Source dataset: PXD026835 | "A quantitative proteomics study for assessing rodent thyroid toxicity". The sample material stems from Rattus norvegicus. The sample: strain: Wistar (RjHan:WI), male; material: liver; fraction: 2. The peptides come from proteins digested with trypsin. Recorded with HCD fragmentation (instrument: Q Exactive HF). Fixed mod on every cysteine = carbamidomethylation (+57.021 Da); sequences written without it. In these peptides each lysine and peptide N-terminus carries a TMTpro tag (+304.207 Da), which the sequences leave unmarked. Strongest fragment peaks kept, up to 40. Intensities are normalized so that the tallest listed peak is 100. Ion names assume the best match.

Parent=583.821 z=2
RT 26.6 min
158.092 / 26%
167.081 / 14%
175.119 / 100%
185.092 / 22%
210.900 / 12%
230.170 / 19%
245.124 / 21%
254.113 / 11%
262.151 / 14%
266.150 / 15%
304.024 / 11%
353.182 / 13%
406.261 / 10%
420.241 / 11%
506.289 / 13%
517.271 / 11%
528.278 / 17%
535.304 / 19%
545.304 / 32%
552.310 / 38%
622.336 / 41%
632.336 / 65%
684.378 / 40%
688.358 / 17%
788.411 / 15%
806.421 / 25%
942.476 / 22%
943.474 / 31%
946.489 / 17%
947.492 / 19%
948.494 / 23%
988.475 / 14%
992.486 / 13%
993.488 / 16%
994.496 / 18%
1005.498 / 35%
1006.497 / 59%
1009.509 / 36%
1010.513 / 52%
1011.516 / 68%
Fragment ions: {"175.12": "y(1)", "632.34": "y(6)", "622.34": "b(3)", "545.30": "y(5)", "158.09": "y(1)-NH3", "806.42": "b(5)", "245.12": "y(2)-NH3", "535.30": "b(2)", "528.28": "y(5)-NH3", "788.41": "b(5)-H2O", "262.15": "y(2)", "406.26": "b(1)"}
Interpretation: TESPSVSR
Confidence: 99%
Modifications: only the fixed ones | Chemical formula: C42[13C]7H84N12[15N]2O18 | Explained intensity: 36% | Backbone bonds with an ion: 6 of 7 | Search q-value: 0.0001 | Species: Rattus norvegicus